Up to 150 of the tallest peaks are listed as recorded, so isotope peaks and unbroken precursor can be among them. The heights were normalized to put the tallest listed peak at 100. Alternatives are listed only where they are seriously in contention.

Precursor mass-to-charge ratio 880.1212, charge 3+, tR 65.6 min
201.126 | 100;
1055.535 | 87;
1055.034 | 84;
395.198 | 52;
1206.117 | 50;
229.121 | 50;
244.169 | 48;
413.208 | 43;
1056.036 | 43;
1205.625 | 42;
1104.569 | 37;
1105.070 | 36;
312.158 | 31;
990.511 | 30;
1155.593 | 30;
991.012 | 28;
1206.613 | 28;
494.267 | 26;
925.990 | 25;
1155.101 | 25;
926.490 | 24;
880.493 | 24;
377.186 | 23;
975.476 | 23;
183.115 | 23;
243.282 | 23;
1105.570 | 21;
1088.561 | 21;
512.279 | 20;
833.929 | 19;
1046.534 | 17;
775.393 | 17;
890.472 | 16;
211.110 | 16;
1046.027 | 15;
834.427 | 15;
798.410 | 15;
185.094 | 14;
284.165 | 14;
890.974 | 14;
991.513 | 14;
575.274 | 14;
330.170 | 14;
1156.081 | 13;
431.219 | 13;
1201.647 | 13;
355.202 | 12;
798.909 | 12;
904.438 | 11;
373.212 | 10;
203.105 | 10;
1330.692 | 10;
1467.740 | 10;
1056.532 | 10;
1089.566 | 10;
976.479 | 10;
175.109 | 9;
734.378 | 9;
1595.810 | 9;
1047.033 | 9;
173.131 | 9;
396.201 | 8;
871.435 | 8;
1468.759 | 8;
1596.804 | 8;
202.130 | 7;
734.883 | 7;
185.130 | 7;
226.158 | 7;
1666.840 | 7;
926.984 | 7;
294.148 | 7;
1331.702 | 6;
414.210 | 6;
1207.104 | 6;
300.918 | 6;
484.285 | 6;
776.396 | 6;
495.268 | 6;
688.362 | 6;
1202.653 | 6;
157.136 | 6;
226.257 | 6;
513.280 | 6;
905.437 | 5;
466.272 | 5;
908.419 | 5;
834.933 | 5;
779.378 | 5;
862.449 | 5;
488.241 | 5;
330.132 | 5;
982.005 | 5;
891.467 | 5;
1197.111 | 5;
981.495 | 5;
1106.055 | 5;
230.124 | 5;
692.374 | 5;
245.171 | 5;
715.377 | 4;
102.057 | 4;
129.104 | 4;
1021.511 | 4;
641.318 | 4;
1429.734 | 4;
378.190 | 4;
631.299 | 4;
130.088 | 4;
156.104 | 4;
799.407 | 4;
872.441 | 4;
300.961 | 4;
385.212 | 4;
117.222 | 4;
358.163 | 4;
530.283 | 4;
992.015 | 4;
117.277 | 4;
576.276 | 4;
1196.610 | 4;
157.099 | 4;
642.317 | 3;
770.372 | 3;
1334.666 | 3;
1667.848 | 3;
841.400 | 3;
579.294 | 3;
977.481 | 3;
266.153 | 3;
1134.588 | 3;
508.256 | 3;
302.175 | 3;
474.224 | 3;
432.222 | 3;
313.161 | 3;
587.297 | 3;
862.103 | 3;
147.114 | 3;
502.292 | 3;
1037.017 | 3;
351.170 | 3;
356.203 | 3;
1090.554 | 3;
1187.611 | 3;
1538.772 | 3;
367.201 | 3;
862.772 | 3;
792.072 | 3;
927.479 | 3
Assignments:
147.114	y1
244.169	y2
373.212	y3
488.241	y4
575.274	y5
688.362	y6
775.393	y7
904.438	y8
975.476	y9
1088.561	y10
1201.647	y11
1330.692	y12
1467.740	y13
734.378	y13++
1595.810	y15
798.410	y15++
1666.840	y16
833.929	y16++
890.472	y17++
925.990	y18++
990.511	y19++
1055.034	y20++
1104.569	y21++
1155.101	y22++
1205.625	y23++
229.121	b2
330.170	b3
431.219	b4
530.283	b5
129.104	y1-H2O
130.088	y1-NH3
226.158	y2-H2O
355.202	y3-H2O
1046.027	y20-H2O++
1196.610	y23-H2O++
211.110	b2-H2O
312.158	b3-H2O
413.208	b4-H2O
512.279	b5-H2O
641.318	b6-H2O
770.372	b7-H2O
841.400	b8-H2O
102.057	a1
201.126	a2
302.175	a3
502.292	a5
157.136	int AL-CO
175.109	int TT-CO
185.094	int TT-H2O
185.130	int AL
203.105	int TT
330.132	int EEA
358.163	int VEE
385.212	int EALA
202.130	a2 M+1
230.124	b2 M+1
245.171	y2 M+1
313.161	b3-H2O M+1
356.203	y3-H2O M+1
414.210	b4-H2O M+1
432.222	b4 M+1
513.280	b5-H2O M+1
576.276	y5 M+1
642.317	b6-H2O M+1
734.883	y13++ M+1
776.396	y7 M+1
798.909	y15++ M+1
799.407	y15++ M+2
834.427	y16++ M+1
834.933	y16++ M+2
890.974	y17++ M+1
905.437	y8 M+1
926.490	y18++ M+1
926.984	y18++ M+2
927.479	y18++ M+3
976.479	y9 M+1
977.481	y9 M+2
991.012	y19++ M+1
991.513	y19++ M+2
992.015	y19++ M+3
1046.534	y20-H2O++ M+1
1047.033	y20-H2O++ M+2
1055.535	y20++ M+1
1056.036	y20++ M+2
1056.532	y20++ M+3
1089.566	y10 M+1
1105.070	y21++ M+1
1105.570	y21++ M+2
1155.593	y22++ M+1
1197.111	y23-H2O++ M+1
1202.653	y11 M+1
1206.117	y23++ M+1
1206.613	y23++ M+2
1331.702	y12 M+1
1596.804	y15 M+1
1667.848	y16 M+1
Peptide candidates:
  EVTTVEEALAGAHEILAESISDEPK - near certain, 99%
Chemical formula: C113H184N28O44; Precursor mass error: +15.0 ppm; Bond coverage: 22 of 24; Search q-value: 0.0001; Protein match: Tex family protein (RAK27_02240, A0AAW9K2F2); Neutral mass: 2637.342 Da; Stretches of unproven order: E1-V2, G11-A12

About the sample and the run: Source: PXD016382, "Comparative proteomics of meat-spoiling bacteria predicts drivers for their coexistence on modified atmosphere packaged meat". Sample conditions: material: bacterial cells; medium: meat simulation medium; time: exponential growth phase. The digesting enzyme was trypsin. Peptides were fragmented with HCD and the spectra were recorded on Q Exactive HF-X.